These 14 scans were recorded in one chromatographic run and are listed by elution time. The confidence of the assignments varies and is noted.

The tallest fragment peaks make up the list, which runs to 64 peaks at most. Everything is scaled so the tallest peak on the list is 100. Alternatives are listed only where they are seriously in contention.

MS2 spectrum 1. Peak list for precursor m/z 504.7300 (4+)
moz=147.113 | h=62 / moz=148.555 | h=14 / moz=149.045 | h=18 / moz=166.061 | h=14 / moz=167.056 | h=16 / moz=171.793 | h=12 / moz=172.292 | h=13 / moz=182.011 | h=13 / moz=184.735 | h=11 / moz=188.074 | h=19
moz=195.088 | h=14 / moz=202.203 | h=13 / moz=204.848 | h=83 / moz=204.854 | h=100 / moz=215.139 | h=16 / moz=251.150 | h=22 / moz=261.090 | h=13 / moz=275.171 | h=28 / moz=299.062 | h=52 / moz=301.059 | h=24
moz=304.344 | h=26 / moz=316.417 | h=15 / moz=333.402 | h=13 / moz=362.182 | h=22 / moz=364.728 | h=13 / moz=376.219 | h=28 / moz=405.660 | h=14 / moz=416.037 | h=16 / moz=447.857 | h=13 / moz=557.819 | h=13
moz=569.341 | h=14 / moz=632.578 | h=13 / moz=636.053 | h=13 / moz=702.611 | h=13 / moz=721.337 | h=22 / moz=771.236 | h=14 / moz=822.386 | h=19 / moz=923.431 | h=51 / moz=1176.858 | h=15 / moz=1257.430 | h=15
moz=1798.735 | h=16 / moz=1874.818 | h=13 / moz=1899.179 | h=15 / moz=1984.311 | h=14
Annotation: 147.113 y1, 275.171 y3, 376.219 y4, 721.337 y7, 822.386 y8, 923.431 y9, 261.090 b2
Peptide: MELHGEGTTHTTTDETGAK
Confidence: 0.90
Order taken from the database: M1-E2, L3-H10, T13-E15, G17-A18

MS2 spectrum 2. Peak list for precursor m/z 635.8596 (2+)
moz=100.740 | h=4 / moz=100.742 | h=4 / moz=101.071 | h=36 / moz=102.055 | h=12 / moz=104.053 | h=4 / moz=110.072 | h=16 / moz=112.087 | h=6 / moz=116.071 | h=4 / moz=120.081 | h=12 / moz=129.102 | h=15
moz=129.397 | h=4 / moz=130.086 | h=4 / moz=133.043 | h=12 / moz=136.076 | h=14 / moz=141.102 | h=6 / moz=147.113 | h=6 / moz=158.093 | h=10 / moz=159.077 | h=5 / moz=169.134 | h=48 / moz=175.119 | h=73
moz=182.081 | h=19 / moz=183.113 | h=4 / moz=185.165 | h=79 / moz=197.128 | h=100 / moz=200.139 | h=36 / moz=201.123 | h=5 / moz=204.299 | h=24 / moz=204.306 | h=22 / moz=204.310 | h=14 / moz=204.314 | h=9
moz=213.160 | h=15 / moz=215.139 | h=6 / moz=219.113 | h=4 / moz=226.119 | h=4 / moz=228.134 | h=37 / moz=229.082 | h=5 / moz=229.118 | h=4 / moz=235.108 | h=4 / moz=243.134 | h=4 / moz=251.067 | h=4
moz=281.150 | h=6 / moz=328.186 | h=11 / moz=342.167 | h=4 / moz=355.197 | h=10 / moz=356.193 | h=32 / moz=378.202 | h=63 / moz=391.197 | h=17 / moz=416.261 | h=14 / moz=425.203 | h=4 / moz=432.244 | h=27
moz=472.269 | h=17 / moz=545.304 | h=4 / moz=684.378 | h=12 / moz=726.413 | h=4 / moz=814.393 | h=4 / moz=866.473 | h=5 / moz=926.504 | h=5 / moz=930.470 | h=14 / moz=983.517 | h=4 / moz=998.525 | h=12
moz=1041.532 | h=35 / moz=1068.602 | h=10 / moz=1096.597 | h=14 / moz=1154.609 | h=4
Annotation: nothing assigned
Peptide: unknown

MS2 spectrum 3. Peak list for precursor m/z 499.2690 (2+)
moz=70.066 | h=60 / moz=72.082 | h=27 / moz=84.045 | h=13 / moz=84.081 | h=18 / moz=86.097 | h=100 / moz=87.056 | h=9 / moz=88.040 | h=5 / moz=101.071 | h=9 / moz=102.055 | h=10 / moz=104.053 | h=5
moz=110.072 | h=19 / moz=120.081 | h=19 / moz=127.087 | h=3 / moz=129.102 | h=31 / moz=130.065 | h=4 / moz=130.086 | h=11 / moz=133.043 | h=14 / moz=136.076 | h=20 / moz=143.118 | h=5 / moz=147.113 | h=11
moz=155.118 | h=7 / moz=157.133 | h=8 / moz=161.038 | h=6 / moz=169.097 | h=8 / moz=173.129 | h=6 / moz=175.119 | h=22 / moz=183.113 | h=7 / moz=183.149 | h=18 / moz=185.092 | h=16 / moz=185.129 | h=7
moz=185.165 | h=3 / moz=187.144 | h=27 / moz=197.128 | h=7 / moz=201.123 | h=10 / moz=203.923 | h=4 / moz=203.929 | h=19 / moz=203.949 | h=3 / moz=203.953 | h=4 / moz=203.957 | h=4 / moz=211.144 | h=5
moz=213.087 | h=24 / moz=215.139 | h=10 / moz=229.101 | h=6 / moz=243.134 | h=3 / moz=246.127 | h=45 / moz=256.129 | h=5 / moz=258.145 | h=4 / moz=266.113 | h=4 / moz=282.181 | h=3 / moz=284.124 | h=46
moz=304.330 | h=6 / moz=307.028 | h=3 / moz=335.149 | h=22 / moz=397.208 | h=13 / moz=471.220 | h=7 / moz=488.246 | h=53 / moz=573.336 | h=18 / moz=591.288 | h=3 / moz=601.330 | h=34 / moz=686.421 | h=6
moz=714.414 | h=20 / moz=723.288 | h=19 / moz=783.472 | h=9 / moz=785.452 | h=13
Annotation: 175.119 y1, 488.246 y4, 601.330 y5, 714.414 y6, 785.452 y7, 213.087 b2, 284.124 b3, 397.208 b4, 471.220 y4-NH3, 266.113 b3-H2O, 185.092 a2, 256.129 a3, 157.133 int. AL-CO, 183.149 int. LP-CO, 185.129 int. AL, 211.144 int. LP, 70.066 imm P, 84.045 imm E-H2O, 86.097 imm L/I, 88.040 imm D, 102.055 imm E
Peptide: [Delta:H(2)C(2)]-DAALLPSER
Confidence: 0.80
Alternatives: something else - 0.20

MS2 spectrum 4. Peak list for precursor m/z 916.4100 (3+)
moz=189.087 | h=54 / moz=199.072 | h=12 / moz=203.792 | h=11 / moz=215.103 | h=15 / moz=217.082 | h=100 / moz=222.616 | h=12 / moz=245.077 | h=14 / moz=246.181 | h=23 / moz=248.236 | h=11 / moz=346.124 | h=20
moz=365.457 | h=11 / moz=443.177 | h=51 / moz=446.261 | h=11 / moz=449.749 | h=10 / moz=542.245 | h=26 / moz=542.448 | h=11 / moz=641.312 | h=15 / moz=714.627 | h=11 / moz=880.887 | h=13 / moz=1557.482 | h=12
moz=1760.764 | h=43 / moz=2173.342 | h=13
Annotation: 246.181 y2, 446.261 y4, 1760.764 y15, 880.887 y15++, 217.082 b2, 346.124 b3, 443.177 b4, 199.072 b2-H2O, 189.087 a2, 215.103 int. DV, 245.077 int. DE, 542.245 int. PTEDV, 641.312 int. PTEDVV
Peptide: TDEPTEDVVPEEDEKEEEAEAEVK as its M+1 isotope
Confidence: 0.90
Order taken from the database: T1-D2, T5-V9, P10-E20, A21-E22, V23-K24

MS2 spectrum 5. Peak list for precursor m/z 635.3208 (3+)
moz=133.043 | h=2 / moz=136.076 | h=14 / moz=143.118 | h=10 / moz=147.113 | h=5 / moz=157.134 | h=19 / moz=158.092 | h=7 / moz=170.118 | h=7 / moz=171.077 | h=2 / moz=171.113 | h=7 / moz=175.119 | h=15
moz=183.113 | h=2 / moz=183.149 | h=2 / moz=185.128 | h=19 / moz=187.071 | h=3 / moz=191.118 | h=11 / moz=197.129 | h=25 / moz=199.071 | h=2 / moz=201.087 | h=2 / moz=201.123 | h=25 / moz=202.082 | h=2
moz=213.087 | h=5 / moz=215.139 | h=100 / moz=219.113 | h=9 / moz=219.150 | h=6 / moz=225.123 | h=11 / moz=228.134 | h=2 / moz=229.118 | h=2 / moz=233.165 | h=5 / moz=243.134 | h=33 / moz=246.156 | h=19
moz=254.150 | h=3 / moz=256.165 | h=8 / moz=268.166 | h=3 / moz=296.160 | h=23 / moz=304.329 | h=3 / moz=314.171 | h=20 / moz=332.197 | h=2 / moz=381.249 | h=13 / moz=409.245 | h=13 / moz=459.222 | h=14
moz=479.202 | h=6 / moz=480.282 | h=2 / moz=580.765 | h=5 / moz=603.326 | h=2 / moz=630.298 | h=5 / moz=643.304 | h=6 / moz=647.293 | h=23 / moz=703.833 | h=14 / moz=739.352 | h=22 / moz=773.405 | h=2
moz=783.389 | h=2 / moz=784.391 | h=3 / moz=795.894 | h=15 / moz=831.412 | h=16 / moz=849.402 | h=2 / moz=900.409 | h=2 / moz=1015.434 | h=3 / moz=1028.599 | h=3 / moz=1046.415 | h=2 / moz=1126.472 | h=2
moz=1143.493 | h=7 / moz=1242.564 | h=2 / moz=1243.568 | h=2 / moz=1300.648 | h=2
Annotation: nothing assigned
Peptide: no reliable match

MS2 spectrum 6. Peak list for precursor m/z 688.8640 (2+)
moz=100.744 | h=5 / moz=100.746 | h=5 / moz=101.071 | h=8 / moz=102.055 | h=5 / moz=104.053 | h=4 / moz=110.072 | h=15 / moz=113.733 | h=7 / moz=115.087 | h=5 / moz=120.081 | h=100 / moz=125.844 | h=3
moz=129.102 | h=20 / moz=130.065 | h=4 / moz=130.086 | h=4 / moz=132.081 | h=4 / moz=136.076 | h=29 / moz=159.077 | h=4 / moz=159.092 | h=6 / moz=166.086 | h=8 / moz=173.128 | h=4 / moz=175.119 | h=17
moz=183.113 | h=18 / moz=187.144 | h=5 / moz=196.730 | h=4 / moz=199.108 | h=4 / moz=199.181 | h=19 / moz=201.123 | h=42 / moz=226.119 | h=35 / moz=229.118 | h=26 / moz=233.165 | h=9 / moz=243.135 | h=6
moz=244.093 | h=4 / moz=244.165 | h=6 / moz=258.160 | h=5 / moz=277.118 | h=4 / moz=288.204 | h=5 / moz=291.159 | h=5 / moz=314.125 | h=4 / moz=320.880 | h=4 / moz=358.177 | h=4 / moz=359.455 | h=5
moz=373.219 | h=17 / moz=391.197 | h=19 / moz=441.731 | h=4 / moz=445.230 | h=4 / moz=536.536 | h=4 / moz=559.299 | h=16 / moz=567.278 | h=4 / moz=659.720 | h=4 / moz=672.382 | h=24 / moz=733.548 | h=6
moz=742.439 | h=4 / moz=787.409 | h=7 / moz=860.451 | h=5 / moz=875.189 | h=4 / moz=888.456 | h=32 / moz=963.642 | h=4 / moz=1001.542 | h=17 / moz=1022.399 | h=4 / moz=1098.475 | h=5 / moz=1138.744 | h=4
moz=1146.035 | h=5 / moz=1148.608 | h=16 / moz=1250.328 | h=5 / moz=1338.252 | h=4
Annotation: nothing assigned
Peptide: none found

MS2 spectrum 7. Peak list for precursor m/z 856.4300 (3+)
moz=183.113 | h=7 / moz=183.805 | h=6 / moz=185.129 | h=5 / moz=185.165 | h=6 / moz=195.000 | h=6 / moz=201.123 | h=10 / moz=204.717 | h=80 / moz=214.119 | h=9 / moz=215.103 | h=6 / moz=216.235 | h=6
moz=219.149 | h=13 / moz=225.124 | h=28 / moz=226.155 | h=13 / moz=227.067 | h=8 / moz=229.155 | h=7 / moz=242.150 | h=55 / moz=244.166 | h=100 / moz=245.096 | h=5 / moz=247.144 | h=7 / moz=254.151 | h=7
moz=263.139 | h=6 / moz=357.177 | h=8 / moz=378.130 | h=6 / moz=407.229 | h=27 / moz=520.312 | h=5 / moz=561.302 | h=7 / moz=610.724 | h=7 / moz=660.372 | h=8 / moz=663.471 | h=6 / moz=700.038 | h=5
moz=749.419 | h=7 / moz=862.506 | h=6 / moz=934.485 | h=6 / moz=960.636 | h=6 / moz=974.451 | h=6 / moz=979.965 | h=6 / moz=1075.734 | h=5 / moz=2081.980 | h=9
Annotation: 244.166 y2, 407.229 y3, 520.312 y4, 749.419 y7, 862.506 y8, 242.150 b2, 357.177 b3, 226.155 y2-H2O, 225.124 b2-NH3, 183.113 int. LS-H2O, 185.129 int. AI, 201.123 int. LS, 215.103 int. DV, 378.130 int. DDF
Peptide: LQDDFGETAIRDEDVLSAALYPK as its M+1 isotope
Confidence: 0.90
Order taken from the database: L1-Q2, D4-V15, S17-A19, P22-K23

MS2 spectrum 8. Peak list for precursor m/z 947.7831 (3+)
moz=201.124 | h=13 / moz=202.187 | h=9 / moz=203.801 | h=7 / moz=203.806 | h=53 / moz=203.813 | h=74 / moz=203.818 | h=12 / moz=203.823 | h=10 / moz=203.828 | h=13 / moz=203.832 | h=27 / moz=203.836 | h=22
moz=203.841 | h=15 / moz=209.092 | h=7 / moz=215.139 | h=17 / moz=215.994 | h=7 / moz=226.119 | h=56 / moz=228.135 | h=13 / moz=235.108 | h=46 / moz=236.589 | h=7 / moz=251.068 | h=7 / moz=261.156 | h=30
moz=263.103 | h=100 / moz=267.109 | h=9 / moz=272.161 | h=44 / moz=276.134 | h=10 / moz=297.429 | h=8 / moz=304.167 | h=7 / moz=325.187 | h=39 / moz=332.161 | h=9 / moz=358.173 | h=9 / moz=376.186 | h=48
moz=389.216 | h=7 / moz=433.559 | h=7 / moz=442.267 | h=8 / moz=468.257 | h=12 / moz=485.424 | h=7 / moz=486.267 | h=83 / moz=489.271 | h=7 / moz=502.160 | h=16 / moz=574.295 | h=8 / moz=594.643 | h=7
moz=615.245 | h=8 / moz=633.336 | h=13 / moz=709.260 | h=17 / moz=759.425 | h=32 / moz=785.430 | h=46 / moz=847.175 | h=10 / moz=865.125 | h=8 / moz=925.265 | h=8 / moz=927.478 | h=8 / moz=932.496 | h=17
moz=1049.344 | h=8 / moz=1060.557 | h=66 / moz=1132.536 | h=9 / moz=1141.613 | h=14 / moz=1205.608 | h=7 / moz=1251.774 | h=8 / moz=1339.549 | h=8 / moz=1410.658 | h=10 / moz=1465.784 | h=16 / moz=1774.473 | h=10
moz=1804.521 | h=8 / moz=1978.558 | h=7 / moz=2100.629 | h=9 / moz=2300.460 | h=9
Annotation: 261.156 y3, 389.216 y5, 486.267 y6, 633.336 y7, 1132.536 y11, 263.103 b2, 376.186 b3, 489.271 b4, 358.173 b3-H2O, 235.108 a2, 226.119 int. PGA, 502.160 int. PDC[Carbamidomethyl]E, 615.245 int. PDC[Carbamidomethyl]EL
Peptide: DFLITQPDC[Carbamidomethyl]ELVEFENQQFPGAGGK as its M+2 isotope
Confidence: 0.90
Order taken from the database: D1-F2, T5-F14, E15-Q18, G21-A22, G23-K25

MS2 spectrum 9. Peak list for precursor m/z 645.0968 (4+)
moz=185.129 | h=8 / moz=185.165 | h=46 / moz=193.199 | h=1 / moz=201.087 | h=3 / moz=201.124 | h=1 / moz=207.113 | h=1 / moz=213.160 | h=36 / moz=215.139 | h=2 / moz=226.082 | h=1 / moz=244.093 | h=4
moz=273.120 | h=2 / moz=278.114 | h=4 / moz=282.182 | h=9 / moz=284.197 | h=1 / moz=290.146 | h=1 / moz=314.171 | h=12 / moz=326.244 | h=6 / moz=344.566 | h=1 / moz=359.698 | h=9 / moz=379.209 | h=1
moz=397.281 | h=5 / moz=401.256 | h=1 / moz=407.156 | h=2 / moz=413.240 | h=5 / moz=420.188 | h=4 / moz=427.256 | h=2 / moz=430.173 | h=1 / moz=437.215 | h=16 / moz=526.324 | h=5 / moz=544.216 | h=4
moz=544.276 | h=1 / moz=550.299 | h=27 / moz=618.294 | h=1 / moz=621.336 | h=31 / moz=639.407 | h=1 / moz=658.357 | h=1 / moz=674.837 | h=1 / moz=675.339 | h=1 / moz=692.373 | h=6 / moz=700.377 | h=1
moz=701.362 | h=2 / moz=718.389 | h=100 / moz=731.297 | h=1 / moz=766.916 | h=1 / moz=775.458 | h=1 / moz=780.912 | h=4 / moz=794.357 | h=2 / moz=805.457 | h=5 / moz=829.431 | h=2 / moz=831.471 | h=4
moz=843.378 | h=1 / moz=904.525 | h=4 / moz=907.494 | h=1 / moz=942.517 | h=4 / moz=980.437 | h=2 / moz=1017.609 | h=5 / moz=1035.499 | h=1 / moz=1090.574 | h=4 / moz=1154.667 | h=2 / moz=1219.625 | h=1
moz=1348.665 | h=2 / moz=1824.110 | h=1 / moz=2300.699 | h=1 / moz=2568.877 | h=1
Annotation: nothing assigned
Peptide: no reliable match

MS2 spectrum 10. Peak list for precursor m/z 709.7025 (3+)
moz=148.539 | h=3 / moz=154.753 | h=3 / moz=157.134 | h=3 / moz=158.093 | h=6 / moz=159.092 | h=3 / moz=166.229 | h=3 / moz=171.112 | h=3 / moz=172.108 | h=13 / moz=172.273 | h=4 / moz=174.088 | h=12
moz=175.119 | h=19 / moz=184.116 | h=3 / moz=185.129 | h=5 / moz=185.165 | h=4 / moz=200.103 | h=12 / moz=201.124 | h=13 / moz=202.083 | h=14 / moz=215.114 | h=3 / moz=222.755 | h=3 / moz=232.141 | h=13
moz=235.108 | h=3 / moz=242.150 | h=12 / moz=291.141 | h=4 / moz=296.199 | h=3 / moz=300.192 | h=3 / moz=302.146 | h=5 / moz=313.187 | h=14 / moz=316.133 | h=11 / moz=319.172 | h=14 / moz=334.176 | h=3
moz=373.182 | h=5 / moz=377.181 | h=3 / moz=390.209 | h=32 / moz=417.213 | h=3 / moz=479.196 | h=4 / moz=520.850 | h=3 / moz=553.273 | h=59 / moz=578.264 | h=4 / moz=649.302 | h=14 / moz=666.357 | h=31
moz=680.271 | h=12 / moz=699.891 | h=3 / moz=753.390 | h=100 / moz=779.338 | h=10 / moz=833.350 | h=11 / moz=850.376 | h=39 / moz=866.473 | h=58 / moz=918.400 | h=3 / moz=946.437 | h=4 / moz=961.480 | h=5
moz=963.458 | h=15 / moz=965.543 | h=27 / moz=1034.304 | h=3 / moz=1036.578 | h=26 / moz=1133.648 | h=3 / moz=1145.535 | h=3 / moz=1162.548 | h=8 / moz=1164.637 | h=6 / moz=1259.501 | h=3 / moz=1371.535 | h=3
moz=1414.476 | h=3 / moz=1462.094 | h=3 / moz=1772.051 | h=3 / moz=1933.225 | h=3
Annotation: 175.119 y1, 232.141 y2, 319.172 y3, 390.209 y4, 553.273 y5, 666.357 y6, 753.390 y7, 866.473 y8, 965.543 y9, 1036.578 y10, 1164.637 y11, 202.083 b2, 680.271 b6, 779.338 b7, 850.376 b8, 963.458 b9, 1162.548 b11, 158.093 y1-NH3, 215.114 y2-NH3, 302.146 y3-NH3, 373.182 y4-NH3, 833.350 b8-NH3, 946.437 b9-NH3, 1145.535 b11-NH3, 174.088 a2, 157.134 int. AI-CO, 171.112 int. VA, 172.108 int. QA-CO, 185.129 int. AI, 200.103 int. QA, 201.124 int. LS, 235.108 int. YA, 242.150 int. IQ, 300.192 int. VLS, 313.187 int. AIQ, 316.133 int. PAM[Oxidation], 334.176 int. YVA, 479.196 int. PAM[Oxidation]Y, 578.264 int. PAM[Oxidation]YV, 649.302 int. PAM[Oxidation]YVA
Peptide: NSPAM[Oxidation]YVAIQAVLSLYASGR
Confidence: 0.85
Alternatives: NSP[Oxidation]AMYVAIQAVLSLYASGR - 0.10
Order taken from the database: N1-S2, P3-Y6

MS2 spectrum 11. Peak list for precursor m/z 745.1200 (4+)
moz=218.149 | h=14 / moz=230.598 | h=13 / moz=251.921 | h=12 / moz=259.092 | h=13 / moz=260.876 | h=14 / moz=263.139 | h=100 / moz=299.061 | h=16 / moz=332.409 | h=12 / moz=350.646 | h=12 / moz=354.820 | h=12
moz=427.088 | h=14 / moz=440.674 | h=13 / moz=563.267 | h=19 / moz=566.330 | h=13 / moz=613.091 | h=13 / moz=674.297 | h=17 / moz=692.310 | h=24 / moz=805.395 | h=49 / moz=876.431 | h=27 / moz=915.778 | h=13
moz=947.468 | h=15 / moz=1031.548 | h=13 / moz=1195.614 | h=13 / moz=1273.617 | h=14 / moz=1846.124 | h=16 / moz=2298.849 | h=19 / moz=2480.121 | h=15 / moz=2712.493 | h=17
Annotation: 218.149 y2, 563.267 y5, 692.310 y6, 805.395 y7, 876.431 y8, 947.468 y9, 263.139 b6+++, 674.297 y6-H2O, 259.092 int. EE
Peptide: RLEMEKDELQSALEEVEAALESEEAK as its M+1 isotope
Confidence: 0.85
Alternatives: something else - 0.15
Order taken from the database: R1-K6, D7-E17, S22-E24, A25-K26

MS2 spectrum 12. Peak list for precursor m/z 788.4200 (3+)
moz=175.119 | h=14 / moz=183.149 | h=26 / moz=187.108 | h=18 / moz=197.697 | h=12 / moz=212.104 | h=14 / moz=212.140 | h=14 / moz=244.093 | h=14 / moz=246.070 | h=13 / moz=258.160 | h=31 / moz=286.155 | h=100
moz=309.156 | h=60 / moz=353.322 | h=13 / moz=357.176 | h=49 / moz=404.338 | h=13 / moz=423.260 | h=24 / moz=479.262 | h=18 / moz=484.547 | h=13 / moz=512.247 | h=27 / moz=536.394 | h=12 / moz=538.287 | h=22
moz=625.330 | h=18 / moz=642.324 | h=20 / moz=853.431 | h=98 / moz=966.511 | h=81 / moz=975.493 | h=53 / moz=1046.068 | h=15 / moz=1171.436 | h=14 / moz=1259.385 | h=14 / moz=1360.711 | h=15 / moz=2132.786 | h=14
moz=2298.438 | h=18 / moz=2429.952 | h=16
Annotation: 423.260 y3, 538.287 y4, 853.431 y7, 966.511 y8, 286.155 b2, 642.324 b5, 975.493 b8, 258.160 a2, 187.108 int. SV, 212.104 int. PN, 244.093 int. QD, 309.156 int. PPN, 357.176 int. LQD
Peptide: VWLQDIYGPPNIISVEDYLK as its M+1 isotope
Confidence: 0.90
Order taken from the database: V1-W2, L3-D5, I6-G8, P9-I12, S14-E16, Y18-K20

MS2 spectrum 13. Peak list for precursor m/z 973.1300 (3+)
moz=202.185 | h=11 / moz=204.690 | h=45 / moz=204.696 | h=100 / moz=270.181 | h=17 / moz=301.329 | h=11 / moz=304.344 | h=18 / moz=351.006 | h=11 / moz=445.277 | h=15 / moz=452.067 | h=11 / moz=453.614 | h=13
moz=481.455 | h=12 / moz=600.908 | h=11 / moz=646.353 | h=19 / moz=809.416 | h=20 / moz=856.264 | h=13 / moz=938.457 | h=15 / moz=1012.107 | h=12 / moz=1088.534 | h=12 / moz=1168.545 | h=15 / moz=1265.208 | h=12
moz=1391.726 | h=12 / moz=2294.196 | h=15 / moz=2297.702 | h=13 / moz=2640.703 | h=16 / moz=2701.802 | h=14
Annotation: 445.277 y4, 646.353 y6, 809.416 y7, 938.457 y8, 1168.545 y10, 270.181 b3
Peptide: GVLAC[Carbamidomethyl]LDGYMNIALEQTEEYSNGQLK as its M+1 isotope
Confidence: 0.55
Alternatives: something else - 0.45

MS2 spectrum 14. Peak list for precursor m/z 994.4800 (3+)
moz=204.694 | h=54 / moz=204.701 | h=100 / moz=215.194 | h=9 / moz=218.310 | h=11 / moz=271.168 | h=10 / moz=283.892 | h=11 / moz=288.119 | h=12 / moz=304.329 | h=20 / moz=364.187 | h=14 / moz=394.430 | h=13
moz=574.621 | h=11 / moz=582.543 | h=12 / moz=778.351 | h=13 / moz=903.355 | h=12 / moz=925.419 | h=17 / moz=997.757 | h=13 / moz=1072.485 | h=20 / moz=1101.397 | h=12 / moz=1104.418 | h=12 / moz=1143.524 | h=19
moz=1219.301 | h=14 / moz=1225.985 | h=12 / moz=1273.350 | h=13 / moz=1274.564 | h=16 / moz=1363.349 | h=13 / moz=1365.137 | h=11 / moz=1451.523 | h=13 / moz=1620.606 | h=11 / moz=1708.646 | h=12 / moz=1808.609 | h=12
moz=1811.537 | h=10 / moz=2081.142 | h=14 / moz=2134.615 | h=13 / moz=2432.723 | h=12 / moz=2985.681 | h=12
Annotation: 778.351 y7, 925.419 y8, 1072.485 y9, 1143.524 y10, 1274.564 y11, 364.187 b3
Peptide: TVYVGNLDTTLSAEQLMAFFSGC[Carbamidomethyl]GEIR as its M+2 isotope
Confidence: 0.55
Alternatives: something else - 0.45

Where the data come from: Protein cleavage by trypsin. Acquired on Q Exactive.